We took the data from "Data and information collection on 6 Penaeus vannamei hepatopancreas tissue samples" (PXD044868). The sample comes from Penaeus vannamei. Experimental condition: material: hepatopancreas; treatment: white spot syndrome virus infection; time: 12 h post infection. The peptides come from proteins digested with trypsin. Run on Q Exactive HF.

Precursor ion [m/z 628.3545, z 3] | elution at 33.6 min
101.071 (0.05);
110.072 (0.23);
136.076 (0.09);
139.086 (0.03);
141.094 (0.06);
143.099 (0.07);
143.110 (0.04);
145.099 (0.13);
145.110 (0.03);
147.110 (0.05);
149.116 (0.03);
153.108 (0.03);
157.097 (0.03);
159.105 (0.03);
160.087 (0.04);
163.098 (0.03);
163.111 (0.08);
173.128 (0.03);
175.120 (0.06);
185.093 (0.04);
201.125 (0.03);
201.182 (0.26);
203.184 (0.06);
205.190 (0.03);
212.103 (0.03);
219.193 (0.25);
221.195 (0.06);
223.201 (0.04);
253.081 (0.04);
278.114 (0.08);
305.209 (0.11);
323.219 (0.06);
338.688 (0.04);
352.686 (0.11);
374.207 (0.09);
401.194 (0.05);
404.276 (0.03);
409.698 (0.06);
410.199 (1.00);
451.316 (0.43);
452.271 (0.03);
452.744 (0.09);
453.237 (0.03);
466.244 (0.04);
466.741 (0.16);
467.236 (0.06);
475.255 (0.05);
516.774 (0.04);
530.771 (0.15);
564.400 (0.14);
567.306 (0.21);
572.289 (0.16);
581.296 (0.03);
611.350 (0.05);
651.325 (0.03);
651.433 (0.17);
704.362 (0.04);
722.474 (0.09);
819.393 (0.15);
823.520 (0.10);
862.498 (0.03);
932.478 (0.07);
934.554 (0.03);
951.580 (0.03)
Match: [iTRAQ8plex]-FDHDIQTASIK[iTRAQ8plex]
Conf.: very high
Modified residues: an iTRAQ 8-plex tag on the N-terminus and an iTRAQ 8-plex tag on K11; Elemental formula: C70[13C]14H135N21[15N]2O25; Organism: Penaeus vannamei; Measured neutral mass: 1882.042 Da; Residues whose order the peaks leave open: F1-D2
Interpreted peaks: b4 2+ 410.20, y1 451.32, immonium H 110.07, b2 567.31, y3 651.43, b5 2+ 466.74, b7-H2O 2+ 572.29, b6 2+ 530.77, b4 819.39, y2 564.40, b3 2+ 352.69, y5 823.52, y4 722.47, b5 932.48, b4-H2O 2+ 401.19, immonium Q 101.07, b3 704.36, int(SI) 201.13, y6-NH3 934.55, int(SI-CO) 173.13, y6 951.58, b7 2+ 581.30, b9-H2O 2+ 651.33